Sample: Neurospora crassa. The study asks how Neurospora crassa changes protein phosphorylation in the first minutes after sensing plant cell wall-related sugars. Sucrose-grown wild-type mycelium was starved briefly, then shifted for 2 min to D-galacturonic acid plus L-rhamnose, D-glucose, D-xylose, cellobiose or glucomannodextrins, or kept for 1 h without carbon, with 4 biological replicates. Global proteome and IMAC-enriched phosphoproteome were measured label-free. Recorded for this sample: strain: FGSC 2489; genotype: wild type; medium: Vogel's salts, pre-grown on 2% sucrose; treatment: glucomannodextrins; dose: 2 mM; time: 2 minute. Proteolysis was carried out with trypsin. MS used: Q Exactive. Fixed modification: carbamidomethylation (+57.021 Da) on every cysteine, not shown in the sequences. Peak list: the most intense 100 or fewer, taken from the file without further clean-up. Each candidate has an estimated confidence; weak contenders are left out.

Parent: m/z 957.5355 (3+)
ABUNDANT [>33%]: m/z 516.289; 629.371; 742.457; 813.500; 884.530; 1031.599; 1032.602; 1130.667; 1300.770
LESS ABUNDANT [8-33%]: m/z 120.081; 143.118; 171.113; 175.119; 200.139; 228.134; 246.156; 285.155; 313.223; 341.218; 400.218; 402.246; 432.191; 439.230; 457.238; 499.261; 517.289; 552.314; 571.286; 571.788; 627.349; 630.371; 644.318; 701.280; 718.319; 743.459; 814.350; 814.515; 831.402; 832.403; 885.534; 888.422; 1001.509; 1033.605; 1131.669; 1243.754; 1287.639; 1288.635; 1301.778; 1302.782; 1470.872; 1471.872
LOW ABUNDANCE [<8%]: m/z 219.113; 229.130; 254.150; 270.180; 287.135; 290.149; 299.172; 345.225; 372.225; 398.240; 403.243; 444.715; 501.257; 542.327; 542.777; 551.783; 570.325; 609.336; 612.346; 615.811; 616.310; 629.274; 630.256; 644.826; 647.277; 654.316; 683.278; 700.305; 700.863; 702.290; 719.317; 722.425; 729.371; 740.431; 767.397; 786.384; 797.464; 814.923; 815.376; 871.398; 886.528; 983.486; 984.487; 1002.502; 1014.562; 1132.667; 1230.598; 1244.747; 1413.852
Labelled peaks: 175.119 (y1 +R); 246.156 (y2 +A); 345.225 (y3 +V); 402.246 (y4 +G); 516.289 (y5 +N); 629.371 (y6 +L); 742.457 (y7 +L); 813.500 (y8 +A); 884.530 (y9 +A); 1031.599 (y10 +F); 1130.667 (y11 +V); 1243.754 (y12 +L); 1300.770 (y13 +G); 1413.852 (y14 +I); 1470.872 (y15 +G); 228.134 (b2 +NL); 285.155 (b3 +G); 432.191 (b4 +M[Oxidation]); 647.277 (b7 +GSA); 718.319 (b8 +A); 831.402 (b9 +I); 888.422 (b10 +G); 1001.509 (b11 +L); 1287.639 (b15); 229.130 (y2-NH3); 499.261 (y5-NH3); 612.346 (y6-NH3); 629.274 (b7-H2O); 630.256 (b7-NH3); 654.316 (b8-CH4SO); 700.305 (b8-H2O); 871.398 (b10-NH3); 984.487 (b11-NH3); 200.139 (a2); 143.118 (internal LG-CO); 171.113 (internal LG); 219.113 (internal FA); 270.180 (internal GLV); 287.135 (internal GSAA); 290.149 (internal FAA); 299.172 (internal GAGI); 341.218 (internal LLN); 398.240 (internal LLNG); 120.081 (imm. F); 517.289 (y5 M+1); 630.371 (y6 M+1); 719.317 (b8 M+1); 743.459 (y7 M+1); 832.403 (b9 M+1); 885.534 (y9 M+1); 1032.602 (y10 M+1); 1033.605 (y10 M+2); 1131.669 (y11 M+1); 1132.667 (y11 M+2); 1244.747 (y12 M+1); 1288.635 (b15 M+1); 1301.778 (y13 M+1); 1302.782 (y13 M+2); 1471.872 (y15 M+1)
ID: NLGM[Oxidation]GSAAIGLTGAGIGIGLVFAALLNGVAR
Reliability: confident
Mods: oxidation on M4
Molecular formula: C127H216N36O37S
Theoretical neutral mass: 2869.5848 Da
Precursor error: -0.0 ppm
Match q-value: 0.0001
Observed mass: 2869.585 Da